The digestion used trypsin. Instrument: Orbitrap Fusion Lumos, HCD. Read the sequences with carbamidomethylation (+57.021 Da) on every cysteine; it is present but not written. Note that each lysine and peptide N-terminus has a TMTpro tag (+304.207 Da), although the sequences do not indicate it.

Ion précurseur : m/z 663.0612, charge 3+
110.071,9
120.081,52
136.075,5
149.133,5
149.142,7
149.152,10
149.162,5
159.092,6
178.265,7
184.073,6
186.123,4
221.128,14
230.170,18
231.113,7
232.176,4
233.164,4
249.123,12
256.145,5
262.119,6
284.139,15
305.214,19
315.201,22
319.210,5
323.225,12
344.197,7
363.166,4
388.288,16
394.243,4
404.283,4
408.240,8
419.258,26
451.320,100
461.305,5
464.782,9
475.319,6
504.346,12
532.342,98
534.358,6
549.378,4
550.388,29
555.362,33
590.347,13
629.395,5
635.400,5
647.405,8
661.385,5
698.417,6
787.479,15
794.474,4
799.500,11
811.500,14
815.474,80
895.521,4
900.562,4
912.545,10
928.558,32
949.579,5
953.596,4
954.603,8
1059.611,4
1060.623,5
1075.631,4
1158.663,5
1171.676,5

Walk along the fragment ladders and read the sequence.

At charge 3+, a precursor m/z of 663.0612 gives a neutral mass of 1986.162 Da.

y series, read from the C-terminus, starting from water plus a proton (19.018):
y1 451.320: +432.302 = K(+304.21)
y2 550.388: +99.068 = V
y4 811.500: +261.112 = a gap that may be F + N (this step gives no order)
y5 912.545: +101.045 = T
y6 1059.611: +147.066 = F
From the last y ion to the whole peptide (MH+): 927.56 = a stretch of undetermined residues

Stepping through the b ions from the N-terminus, beginning from a proton (1.007):
b1 419.258: +418.251 = N with the terminal +304.21
b2 532.342: +113.084 = L/I
b3 629.395: +97.053 = P
b4 815.474: +186.079 = W
b5 928.558: +113.084 = L/I
b6 1075.631: +147.073 = F

Reading, N- to C-terminus: NLPWLFT[gap 261.112]VK (unresolved stretches are given as masses). Leu and Ile weigh the same, so both are written L.

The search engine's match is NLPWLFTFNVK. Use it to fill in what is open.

261.112 = FN (calculated 261.111)
The peptide's calculated mass is 1986.159 Da.

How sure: 99%
Assignments:
ion	m/z
imm(F)	120.081
imm(W)	159.092
FT-CO internal	221.128
FT-H2O internal	231.113
FT internal	249.123
PW-CO internal	256.145
FN internal	262.119
PW internal	284.139
intact tag	305.214
TFN internal	363.166
b1	419.258
y1	451.320
a2	504.346
b2	532.342
y2	550.388
b3	629.395
y3-NH3	647.405
a4	787.479
y4-NH3	794.474
y4	811.500
b4	815.474
y5-NH3	895.521
a5	900.562
y5	912.545
b5	928.558
y6	1059.611
y6 M+1	1060.623
b6	1075.631
b7-H2O	1158.663